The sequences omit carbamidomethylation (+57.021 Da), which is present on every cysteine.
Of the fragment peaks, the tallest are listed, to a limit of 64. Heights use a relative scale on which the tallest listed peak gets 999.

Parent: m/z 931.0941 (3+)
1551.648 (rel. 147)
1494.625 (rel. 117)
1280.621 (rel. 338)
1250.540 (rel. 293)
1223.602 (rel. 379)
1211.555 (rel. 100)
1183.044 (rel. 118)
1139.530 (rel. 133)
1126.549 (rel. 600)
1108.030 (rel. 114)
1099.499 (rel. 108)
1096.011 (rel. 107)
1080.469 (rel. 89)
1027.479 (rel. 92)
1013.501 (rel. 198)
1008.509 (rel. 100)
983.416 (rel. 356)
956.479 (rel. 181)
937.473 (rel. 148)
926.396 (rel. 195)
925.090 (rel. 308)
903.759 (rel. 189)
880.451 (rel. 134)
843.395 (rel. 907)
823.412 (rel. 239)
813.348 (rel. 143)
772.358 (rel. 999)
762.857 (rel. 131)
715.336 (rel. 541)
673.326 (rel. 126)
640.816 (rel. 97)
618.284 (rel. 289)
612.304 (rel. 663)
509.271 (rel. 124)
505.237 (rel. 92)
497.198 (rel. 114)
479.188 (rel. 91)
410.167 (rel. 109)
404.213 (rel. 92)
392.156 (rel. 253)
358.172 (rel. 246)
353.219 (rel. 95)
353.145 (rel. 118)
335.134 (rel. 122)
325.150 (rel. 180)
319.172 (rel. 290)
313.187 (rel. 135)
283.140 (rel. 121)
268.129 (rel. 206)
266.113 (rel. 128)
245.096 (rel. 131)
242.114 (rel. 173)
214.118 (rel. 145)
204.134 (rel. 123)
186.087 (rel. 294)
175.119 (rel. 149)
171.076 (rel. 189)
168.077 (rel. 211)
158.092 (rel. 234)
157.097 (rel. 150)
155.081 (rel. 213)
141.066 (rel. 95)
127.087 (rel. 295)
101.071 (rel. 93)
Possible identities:
  QGPSGSSGERGPP(ox)GP(ox)MGPP(ox)GLAGPP(ox)GESGR (60%)
  QGPSGSSGERGPP(ox)GPM(ox)GPP(ox)GLAGPP(ox)GESGR (10%)
  something else (30%)
Precursor neutral mass: 2790.260 Da
Peak identities under the best match: 101.071 is a1+ | 127.087 is int(GP-CO) | 155.081 is int(GP) | 158.092 is a2+ | 168.077 is b2-H2O+ | 171.076 is int(P(ox)G) | 175.119 is y1+ | 186.087 is b2+ | 242.114 is int(GPS) | 245.096 is int(P(ox)M) | 266.113 is b3-NH3+ | 268.129 is int(GPP(ox)) | 283.140 is b3+ | 319.172 is y3+ | 325.150 is int(GPP(ox)G) | 353.145 is b4-NH3+ | 358.172 is y7++ | 410.167 is b5-NH3+ | 497.198 is b6-NH3+ | 505.237 is y5+ | 509.271 is int(PP(ox)GLAG) | 612.304 is y13++ | 618.284 is y6+ | 640.816 is y14++ | 715.336 is y7+ | 762.857 is y16++ | 772.358 is y8+ | 843.395 is y9+ | 925.090 is precursor-H2O+++ | 926.396 is b10-NH3+ | 956.479 is y10+ | 983.416 is b11-NH3+ | 1013.501 is y11+ | 1080.469 is b12-NH3+ | 1096.011 is y23++ | 1126.549 is y12+ | 1139.530 is y24++ | 1183.044 is y25++ | 1211.555 is y26++ | 1223.602 is y13+ | 1250.540 is b14-NH3+ | 1280.621 is y14+ | 1494.625 is b16-NH3+ | 1551.648 is b17-NH3+

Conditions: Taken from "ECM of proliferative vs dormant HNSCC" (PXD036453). Organisms in this study: Homo sapiens and Mus musculus. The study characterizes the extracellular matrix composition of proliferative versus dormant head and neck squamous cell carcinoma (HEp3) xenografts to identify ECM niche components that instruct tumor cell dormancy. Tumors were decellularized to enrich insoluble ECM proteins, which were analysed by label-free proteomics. The digest was prepared with trypsin. The instrument in this experiment was LTQ Orbitrap Velos.